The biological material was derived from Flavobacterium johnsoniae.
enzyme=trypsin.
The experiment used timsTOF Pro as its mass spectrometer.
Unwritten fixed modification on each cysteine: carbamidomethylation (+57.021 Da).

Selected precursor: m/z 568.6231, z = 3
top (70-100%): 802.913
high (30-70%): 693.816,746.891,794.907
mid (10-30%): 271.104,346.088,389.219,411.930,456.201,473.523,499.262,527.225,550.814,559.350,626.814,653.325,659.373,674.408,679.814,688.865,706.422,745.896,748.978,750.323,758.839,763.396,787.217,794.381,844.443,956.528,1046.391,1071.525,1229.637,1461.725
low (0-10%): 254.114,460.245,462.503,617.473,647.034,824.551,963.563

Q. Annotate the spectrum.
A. 559.350 y5+ | 706.422 y6+ | 963.563 y9+ | 550.814 y10++ | 688.865 y12++ | 745.896 y14++ | 802.913 y15++ | 254.114 b3-NH3+ | 389.219 GLFA internal

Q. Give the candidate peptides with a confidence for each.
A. VNGGFEHSGLFALIDK [90%]

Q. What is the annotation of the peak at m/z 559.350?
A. The ion y5+ gives the peak at m/z 559.350; it corresponds to the last 5 residues (ALIDK), charge 1+.

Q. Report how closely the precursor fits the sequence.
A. Theoretical m/z = 568.6299, thus error = -12.0 ppm.